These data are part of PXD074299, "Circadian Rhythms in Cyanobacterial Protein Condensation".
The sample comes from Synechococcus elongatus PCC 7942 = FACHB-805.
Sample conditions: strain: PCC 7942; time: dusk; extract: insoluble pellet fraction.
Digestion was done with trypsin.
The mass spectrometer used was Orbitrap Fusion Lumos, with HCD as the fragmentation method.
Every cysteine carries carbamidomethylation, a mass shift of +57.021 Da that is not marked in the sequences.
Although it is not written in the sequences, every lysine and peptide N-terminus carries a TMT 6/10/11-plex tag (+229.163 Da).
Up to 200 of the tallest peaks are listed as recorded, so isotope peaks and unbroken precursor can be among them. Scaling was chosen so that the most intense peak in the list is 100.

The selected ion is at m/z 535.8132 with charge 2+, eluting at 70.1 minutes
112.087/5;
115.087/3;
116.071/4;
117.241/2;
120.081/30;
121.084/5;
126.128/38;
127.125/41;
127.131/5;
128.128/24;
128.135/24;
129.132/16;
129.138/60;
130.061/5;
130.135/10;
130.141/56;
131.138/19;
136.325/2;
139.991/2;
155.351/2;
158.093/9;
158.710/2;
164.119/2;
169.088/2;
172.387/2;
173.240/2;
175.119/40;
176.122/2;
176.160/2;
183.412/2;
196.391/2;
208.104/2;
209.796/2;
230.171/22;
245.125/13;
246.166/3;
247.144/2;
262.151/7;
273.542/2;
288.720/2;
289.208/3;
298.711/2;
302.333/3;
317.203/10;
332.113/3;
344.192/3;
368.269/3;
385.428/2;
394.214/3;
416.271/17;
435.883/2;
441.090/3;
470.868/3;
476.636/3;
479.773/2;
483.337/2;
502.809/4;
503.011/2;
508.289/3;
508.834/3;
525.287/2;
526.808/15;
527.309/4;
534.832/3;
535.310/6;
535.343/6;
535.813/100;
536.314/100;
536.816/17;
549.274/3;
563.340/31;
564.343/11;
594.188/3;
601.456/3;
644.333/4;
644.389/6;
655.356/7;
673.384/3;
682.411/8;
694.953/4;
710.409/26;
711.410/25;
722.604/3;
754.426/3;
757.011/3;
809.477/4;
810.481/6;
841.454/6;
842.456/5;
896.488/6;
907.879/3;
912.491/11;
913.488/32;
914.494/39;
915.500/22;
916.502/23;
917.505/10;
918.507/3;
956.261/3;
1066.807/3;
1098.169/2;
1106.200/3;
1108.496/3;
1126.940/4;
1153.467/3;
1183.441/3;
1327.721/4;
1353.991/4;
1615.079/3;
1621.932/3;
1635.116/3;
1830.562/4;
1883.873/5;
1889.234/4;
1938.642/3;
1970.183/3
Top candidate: SVFFVSR - 99%
PTMs: only the fixed ones; Elemental formula: C48[13C]4H80N11[15N]O12; Error: -0.4 ppm; Share of listed intensity explained: 67%; Backbone bonds with an ion: 6 of 6; Organism: Synechococcus elongatus; Measured neutral mass: 1069.612 Da
Ion assignments:
| m/z | ion |
|---|---|
| 536.314 | precursor^2 isotope |
| 535.813 | precursor^2 |
| 129.138 | reporter |
| 130.141 | reporter |
| 127.125 | reporter |
| 175.119 | y1 |
| 126.128 | reporter |
| 563.340 | b3 |
| 120.081 | imm F |
| 710.409 | b4 |
| 128.128 | reporter |
| 128.135 | reporter |
| 230.171 | tag ion |
| 131.138 | reporter |
| 416.271 | b2 |
| 536.816 | precursor^2 2nd isotope |
| 129.132 | reporter |
| 526.808 | precursor-H2O^2 |
| 245.125 | y2-NH3 |
| 564.343 | b3 isotope |
| 317.203 | b1 |
| 130.135 | reporter |
| 158.093 | y1-NH3 |
| 682.411 | a4 |
| 262.151 | y2 |
| 655.356 | y5 |
| 112.087 | imm R-NH3 |
| 121.084 | imm F isotope |
| 127.131 | reporter |
| 527.309 | precursor-H2O^2 isotope |
| 809.477 | b5 |
| 394.214 | int. VFF |
| 508.289 | y4 |
| 344.192 | y3-NH3 |
| 289.208 | a1 |
| 754.426 | y6 |
| 247.144 | int. VF |
| 176.122 | y1 isotope |